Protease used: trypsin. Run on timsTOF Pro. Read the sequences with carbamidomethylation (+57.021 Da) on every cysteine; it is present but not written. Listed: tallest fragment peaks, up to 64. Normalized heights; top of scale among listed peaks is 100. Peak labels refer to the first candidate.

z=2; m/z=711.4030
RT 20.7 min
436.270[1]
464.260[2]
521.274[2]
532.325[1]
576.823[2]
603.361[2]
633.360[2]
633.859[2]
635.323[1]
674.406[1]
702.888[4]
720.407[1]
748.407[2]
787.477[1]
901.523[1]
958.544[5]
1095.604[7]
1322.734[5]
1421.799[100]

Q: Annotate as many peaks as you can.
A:
532.325 → y4
603.361 → y5 +A
674.406 → y6 +A
787.477 → y7 +L
901.523 → y8 +N
958.544 → y9 +G
1095.604 → y10 +H
576.823 → y11 2+ +G
633.360 → y12 2+ +L
1322.734 → y13 +G
464.260 → b5
521.274 → b6 +G
635.323 → b7 +N
748.407 → b8 +L
720.407 → a8
702.888 → parent-NH3 2+
1421.799 → parent
633.859 → y12 2+ M+1

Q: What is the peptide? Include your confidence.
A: VGLGHGNLAAMLLR
Conf.: high, 99%
Alternative assignments: none

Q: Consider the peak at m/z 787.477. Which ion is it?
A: The peak at m/z 787.477 is y7: the last 7 residues (LAAMLLR), charge 1+.

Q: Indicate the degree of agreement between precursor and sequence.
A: Theoretical m/z 711.4059; mass error -4.1 ppm.

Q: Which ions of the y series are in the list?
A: y4, y5, y6, y7, y8, y9, y10, y11, y12 and y13.